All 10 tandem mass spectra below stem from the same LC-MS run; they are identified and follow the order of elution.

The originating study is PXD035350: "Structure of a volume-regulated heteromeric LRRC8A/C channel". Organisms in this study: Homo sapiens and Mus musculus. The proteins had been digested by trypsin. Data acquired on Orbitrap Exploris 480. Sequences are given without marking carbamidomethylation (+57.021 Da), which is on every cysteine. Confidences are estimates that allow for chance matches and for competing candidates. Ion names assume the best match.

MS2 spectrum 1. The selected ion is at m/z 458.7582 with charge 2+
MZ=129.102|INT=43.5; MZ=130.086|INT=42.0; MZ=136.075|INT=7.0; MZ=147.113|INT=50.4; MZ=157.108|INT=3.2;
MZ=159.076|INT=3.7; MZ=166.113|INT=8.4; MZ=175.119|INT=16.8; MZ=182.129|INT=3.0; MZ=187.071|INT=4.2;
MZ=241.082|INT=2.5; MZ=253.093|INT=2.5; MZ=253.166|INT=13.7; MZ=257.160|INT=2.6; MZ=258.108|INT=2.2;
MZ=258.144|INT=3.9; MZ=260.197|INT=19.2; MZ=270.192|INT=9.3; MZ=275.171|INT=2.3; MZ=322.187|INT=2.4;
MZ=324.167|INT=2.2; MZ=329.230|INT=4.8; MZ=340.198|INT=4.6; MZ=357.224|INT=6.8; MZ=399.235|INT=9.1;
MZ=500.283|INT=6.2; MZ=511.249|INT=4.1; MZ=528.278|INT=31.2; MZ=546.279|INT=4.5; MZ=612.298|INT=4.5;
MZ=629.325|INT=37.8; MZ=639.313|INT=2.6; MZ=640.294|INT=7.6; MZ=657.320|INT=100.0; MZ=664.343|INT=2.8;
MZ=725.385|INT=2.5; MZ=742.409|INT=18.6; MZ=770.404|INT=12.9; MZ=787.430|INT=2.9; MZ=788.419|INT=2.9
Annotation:
657.320 b5
147.113 y1
129.102 y1-18
130.086 y1-17
629.325 a5
528.278 b4
260.197 y2
742.409 a6
253.166 b2-17
770.404 b6
270.192 b2
399.235 b3
640.294 b5-17
500.283 a4
511.249 b4-17
639.313 b5-18
324.167 y5(2+)
Plausible peptides:
1. RLEEEIK - 95%
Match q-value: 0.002

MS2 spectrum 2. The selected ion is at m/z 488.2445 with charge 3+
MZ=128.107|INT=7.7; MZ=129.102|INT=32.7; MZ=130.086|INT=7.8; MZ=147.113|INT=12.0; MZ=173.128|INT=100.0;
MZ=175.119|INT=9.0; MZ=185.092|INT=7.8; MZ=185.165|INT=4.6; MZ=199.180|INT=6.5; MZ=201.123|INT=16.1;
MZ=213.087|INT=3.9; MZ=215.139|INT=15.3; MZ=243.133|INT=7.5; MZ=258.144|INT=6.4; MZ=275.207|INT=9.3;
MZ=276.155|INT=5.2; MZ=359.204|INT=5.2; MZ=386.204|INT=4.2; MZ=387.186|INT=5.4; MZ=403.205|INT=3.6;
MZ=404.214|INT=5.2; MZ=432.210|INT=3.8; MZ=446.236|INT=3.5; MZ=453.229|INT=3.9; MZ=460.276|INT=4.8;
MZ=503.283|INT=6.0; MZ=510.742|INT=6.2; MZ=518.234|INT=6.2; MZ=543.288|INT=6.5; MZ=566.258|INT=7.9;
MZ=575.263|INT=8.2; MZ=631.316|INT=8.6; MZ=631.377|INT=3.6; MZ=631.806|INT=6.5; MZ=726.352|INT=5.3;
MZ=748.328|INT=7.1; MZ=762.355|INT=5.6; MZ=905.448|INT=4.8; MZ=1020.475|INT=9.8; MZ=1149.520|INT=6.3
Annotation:
173.128 a2
129.102 y1-18
201.123 b2
215.139 IE-28 internal
147.113 y1
1020.475 y8
575.263 y9(2+)
566.258 y9-18(2+)
130.086 y1-17
243.133 IE internal
631.806 y10(2+)
258.144 y2-18
1149.520 y9
510.742 y8(2+)
503.283 y4
387.186 y3-17
404.214 y3
276.155 y2
905.448 y7
386.204 y3-18
453.229 y7(2+)
631.377 y5
Plausible peptides:
1. TVIEDCNKVQEK - 99%
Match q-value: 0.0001
Looks chimeric with: DPMIDNNR, 2+, precursor 487.72. Ions: y1 175.119, b2 213.087, y3 403.205, y4 518.234, y5 631.316, y6 762.355

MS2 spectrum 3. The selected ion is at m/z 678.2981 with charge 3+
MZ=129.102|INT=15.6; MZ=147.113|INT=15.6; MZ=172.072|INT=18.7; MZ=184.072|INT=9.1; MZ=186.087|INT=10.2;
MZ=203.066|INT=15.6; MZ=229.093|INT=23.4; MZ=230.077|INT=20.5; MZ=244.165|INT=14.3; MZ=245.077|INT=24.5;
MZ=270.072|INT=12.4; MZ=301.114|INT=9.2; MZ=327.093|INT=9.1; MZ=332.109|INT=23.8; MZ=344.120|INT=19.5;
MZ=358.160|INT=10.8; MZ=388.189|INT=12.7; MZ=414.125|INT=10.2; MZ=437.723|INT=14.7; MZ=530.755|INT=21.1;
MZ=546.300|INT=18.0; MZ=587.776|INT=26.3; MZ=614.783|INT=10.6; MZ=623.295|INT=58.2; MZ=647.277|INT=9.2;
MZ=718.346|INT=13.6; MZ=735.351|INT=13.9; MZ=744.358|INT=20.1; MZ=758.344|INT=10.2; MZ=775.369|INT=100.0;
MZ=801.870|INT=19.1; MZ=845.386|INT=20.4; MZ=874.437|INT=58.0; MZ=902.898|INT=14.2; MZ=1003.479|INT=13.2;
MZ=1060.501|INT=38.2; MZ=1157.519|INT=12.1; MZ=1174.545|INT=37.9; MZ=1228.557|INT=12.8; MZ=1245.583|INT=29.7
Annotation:
775.369 y7
623.295 y12(2+)
874.437 y8
1060.501 y10
1174.545 y11
1245.583 y12
587.776 y11(2+)
245.077 DE internal
332.109 SDE internal
229.093 b3
530.755 y10(2+)
230.077 ND internal
845.386 y16(2+)
744.358 y14(2+)
344.120 b4
801.870 y15(2+)
172.072 GN internal
546.300 y4
147.113 y1
203.066 DS internal
129.102 y1-18
437.723 y8(2+)
902.898 y17(2+)
735.351 y14-18(2+)
718.346 y6
1003.479 y9
1228.557 y12-17
388.189 y7(2+)
1157.519 y11-17
358.160 DEL internal
614.783 y12-17(2+)
758.344 y7-17
414.125 b5-17
186.087 AN internal
301.114 NGE internal
327.093 b4-17
Plausible peptides:
1. GGNDSDELANGEVGGDRNEK - 99%
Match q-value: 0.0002

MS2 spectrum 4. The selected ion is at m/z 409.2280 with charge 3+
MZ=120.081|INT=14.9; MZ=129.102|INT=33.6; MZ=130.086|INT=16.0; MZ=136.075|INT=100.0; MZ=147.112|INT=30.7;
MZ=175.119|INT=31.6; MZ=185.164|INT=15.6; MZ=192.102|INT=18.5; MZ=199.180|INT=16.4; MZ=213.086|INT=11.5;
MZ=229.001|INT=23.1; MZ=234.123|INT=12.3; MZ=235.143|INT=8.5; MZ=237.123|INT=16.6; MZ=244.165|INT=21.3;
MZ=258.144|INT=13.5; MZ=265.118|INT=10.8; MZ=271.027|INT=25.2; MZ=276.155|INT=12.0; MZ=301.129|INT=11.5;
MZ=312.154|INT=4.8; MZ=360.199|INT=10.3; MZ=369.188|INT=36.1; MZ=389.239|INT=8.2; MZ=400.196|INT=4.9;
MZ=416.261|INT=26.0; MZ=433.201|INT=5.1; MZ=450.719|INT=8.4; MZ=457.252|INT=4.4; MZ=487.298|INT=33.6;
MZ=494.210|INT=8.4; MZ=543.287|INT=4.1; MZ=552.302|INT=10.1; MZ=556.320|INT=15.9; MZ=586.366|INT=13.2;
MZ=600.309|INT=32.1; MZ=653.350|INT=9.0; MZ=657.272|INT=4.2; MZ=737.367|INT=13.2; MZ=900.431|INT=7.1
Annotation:
136.075 Y immonium
369.188 y7(2+)
129.102 y1-18
600.309 y6
147.112 y1
244.165 y2
199.180 a2
130.086 y1-17
737.367 y7
301.129 YH internal
450.719 y8(2+)
900.431 y8
400.196 VYH internal
543.287 y5
Plausible peptides:
1. ILVYHGANNPK - 99%
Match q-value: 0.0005

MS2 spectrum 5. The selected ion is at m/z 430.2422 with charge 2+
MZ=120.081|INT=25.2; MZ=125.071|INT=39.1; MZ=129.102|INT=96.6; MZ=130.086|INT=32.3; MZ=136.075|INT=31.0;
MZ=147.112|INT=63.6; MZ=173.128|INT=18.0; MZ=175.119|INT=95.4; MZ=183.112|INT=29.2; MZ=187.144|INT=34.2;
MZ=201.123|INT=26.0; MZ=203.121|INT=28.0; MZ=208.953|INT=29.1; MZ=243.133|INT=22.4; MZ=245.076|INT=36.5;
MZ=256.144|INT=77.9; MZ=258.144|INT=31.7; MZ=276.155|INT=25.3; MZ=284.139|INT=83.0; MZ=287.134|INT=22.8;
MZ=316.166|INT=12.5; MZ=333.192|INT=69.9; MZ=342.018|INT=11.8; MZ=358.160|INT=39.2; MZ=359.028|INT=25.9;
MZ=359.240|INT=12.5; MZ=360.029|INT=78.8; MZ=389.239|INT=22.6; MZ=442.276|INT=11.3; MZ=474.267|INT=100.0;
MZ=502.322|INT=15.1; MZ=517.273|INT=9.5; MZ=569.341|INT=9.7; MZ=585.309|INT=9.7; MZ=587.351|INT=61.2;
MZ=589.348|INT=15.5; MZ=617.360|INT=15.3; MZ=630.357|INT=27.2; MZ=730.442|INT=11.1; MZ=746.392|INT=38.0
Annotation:
129.102 y1-18
147.112 y1
358.160 b3
746.392 y6
130.086 y1-17
258.144 y2-18
276.155 y2
389.239 y3
243.133 b2
502.322 y4
Plausible peptides:
1. IEDLIEK - 95%

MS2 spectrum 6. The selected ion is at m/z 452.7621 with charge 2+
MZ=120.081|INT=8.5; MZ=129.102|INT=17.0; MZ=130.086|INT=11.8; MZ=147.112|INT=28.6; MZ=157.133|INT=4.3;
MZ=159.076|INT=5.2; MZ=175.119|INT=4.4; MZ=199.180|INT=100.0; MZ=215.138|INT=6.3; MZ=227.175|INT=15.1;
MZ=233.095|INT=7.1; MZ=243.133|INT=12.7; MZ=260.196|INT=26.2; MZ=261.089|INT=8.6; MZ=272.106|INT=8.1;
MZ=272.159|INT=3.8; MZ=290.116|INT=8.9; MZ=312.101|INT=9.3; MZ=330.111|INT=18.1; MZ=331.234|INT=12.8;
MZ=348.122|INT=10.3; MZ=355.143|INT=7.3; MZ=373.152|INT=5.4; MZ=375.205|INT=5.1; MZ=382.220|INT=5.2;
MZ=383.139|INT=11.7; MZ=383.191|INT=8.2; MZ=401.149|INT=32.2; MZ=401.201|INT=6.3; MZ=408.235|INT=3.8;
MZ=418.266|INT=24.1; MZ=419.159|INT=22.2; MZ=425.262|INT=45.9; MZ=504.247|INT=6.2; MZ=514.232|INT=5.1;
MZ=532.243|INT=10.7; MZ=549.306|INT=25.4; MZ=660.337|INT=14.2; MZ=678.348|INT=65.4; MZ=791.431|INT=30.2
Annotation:
199.180 a2
678.348 y6
791.431 y7
147.112 y1
260.196 y2
549.306 y5
418.266 y4
419.159 EMSA internal
330.111 EMS-18 internal
129.102 y1-18
227.175 b2
660.337 y6-18
331.234 y3
243.133 IE internal
130.086 y1-17
348.122 EMS internal
290.116 MSA internal
261.089 EM internal
272.106 MSA-18 internal
233.095 EM-28 internal
215.138 IE-28 internal
159.076 SA internal
272.159 SAI internal
Plausible peptides:
1. IIEMSAIK - 99%
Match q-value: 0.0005

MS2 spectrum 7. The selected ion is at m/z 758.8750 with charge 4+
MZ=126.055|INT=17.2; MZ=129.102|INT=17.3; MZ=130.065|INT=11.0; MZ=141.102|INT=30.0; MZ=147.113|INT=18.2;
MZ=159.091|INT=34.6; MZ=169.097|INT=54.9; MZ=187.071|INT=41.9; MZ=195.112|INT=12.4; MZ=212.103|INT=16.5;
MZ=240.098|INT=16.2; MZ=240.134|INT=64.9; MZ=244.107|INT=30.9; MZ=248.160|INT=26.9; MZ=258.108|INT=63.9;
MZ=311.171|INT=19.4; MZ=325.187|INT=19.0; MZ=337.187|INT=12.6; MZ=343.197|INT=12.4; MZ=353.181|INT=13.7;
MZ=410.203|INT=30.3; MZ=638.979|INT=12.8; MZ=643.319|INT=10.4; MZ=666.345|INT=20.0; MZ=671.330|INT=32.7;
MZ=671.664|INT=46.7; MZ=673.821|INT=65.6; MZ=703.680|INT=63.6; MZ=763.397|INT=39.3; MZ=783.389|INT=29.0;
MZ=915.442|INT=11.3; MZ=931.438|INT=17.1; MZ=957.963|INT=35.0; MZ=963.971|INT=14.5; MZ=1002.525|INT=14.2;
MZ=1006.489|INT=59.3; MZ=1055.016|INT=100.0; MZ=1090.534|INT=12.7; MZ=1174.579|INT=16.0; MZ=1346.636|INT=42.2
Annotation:
1055.016 y19(2+)
673.821 y12(2+)
240.134 APA internal
258.108 b3
703.680 y19(3+)
1006.489 y18(2+)
169.097 AP internal
671.664 y18(3+) 13C
1346.636 y12
187.071 b2
957.963 y17(2+)
159.091 W immonium
671.330 y18(3+)
244.107 GW internal
410.203 b5-18
141.102 AP-28 internal
783.389 y22(3+)
248.160 y2
666.345 PPLKDD internal
311.171 APAA internal
147.113 y1
129.102 y1-18
240.098 b3-18
1174.579 y22(2+)
353.181 b4-18
638.979 y17(3+)
1090.534 y20(2+)
337.187 PAAP internal
195.112 PP internal
Plausible peptides:
1. EGALGWAPAAPPPLKDDPEGDRDGCVITK - 90%
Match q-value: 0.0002

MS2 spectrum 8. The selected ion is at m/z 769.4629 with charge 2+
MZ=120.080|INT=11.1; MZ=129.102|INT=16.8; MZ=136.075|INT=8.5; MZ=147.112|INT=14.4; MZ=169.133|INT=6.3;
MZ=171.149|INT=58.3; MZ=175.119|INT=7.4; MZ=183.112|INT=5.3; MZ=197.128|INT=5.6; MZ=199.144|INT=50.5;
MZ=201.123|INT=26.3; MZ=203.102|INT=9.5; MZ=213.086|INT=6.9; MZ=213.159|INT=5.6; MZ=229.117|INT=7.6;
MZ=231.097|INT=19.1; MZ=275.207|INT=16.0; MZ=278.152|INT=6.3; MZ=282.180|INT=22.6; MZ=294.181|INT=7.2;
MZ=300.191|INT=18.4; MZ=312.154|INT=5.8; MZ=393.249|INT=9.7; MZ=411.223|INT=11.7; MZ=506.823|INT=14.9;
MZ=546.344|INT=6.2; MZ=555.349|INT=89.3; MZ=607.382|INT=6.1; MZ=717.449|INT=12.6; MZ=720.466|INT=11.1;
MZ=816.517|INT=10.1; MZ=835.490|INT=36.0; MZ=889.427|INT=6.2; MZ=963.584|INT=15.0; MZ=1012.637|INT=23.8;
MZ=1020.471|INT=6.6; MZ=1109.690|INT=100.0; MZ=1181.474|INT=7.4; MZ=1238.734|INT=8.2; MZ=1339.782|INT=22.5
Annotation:
1109.690 y10
555.349 y10(2+)
171.149 a2
199.144 b2
201.123 VT internal
1012.637 y9
282.180 b3-18
1339.782 y12
231.097 TE internal
300.191 b3
129.102 y1-18
275.207 y2
506.823 y9(2+)
147.112 y1
717.449 y6
411.223 b4-18
816.517 y7
393.249 PPVV internal
203.102 TE-28 internal
1238.734 y11
229.117 LD internal
294.181 PPV internal
213.086 TE-18 internal
169.133 PV-28 internal
546.344 y10-18(2+)
607.382 PPVVTL internal
197.128 PV internal
183.112 VT-18 internal
Plausible peptides:
1. VVTEPPVVTLLDKK - 99%
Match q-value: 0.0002

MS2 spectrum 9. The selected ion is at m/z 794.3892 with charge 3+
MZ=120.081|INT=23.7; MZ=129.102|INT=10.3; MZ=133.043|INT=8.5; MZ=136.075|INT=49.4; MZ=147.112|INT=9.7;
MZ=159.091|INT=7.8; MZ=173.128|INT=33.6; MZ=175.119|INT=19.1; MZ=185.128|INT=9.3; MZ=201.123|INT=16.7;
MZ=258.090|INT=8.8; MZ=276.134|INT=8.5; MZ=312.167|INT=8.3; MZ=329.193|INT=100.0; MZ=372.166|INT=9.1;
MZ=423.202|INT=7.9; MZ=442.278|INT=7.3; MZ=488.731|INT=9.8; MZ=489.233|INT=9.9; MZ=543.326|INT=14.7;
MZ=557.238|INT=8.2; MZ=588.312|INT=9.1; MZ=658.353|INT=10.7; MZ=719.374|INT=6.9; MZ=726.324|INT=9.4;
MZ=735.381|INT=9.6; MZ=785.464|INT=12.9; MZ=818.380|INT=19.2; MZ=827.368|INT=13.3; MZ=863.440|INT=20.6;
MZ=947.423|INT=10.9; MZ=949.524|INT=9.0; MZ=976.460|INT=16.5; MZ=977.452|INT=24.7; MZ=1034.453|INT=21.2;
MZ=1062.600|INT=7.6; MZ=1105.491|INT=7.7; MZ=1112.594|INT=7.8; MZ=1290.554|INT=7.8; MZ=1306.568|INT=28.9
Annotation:
329.193 y3
1306.568 y13
120.081 F immonium
1034.453 y9
863.440 b7
818.380 y7
175.119 y1
543.326 y5
947.423 y8
658.353 y6
735.381 b6
185.128 b2
588.312 b5
133.043 C(cam) immonium
276.134 QF internal
312.167 y3-17
423.202 QFF internal
1105.491 y10
442.278 y4
Plausible peptides:
1. IAQQFFQLVGGSASECDTIPGR - 99%
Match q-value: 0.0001
Looks chimeric with: DLCTHVTPDSYIPCLADLCK, 3+, precursor 793.37. Ions: y1 147.112, y6 719.374, b6 726.324, b7 827.368, y8 976.460

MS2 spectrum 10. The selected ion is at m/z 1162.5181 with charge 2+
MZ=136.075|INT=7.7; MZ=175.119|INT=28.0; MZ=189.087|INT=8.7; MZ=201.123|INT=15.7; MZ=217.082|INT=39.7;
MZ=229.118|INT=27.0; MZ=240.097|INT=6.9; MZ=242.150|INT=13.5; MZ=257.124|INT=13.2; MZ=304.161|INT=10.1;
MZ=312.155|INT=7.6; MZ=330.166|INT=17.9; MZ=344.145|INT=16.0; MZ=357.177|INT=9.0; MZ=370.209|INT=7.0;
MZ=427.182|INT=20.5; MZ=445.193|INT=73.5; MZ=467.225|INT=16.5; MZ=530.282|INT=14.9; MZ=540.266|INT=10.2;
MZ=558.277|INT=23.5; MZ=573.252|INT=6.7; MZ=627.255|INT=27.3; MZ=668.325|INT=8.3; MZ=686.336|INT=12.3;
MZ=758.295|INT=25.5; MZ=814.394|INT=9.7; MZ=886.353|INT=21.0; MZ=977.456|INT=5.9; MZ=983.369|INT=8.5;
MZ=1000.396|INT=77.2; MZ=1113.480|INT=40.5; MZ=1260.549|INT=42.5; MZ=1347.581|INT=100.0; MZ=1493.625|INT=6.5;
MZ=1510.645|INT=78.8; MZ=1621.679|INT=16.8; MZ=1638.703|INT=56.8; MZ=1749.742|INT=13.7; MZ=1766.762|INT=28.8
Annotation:
1347.581 y10
1510.645 y11
1000.396 y7
445.193 b4
1638.703 y12
1260.549 y9
1113.480 y8
217.082 b2
1766.762 y13
175.119 y1
627.255 y4
229.118 DL internal
758.295 y5
558.277 b5
886.353 y6
427.182 b4-18
330.166 b3
1621.679 y12-17
467.225 y3
344.145 DLD internal
201.123 DL-28 internal
530.282 a5
1749.742 y13-17
242.150 LQ internal
257.124 QQ internal
686.336 b6
540.266 b5-18
304.161 y2
814.394 b7
357.177 DLQ internal
189.087 a2
983.369 y7-17
668.325 b6-18
136.075 Y immonium
312.155 b3-18
370.209 LQQ internal
1493.625 y11-17
977.456 b8
Plausible peptides:
1. TDLDLQQYSFINQMCYER - 99%
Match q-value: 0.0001